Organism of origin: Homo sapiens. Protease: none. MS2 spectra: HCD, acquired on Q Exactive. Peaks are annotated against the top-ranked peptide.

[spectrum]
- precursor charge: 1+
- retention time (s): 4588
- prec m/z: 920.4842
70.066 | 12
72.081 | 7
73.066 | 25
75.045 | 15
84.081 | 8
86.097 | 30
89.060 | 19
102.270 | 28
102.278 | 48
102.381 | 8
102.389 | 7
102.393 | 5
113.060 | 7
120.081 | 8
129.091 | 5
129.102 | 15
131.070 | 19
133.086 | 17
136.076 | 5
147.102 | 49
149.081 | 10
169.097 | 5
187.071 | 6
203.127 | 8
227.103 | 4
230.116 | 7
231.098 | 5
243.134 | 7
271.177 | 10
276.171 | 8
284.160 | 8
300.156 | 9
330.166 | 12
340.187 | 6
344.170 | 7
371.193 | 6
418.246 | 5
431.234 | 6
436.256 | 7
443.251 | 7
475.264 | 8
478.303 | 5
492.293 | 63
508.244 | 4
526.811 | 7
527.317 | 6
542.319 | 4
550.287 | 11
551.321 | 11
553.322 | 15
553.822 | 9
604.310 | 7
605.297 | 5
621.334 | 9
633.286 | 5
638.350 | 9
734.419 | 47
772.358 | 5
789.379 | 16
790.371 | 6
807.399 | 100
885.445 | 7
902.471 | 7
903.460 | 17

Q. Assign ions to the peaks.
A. y4 492.293 | y5 621.334 | y6 734.419 | b2 187.071 | b3 300.156 | b6 633.286 | b7 789.379 | y4-NH3 475.264 | y5-NH3 604.310 | b7-NH3 772.358 | a6 605.297 | precursor-H2O 902.471 | precursor-NH3 903.460 | Imm-L/I 86.097 | Imm-F 120.081

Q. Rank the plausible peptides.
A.
- GEIEGFRL (99%)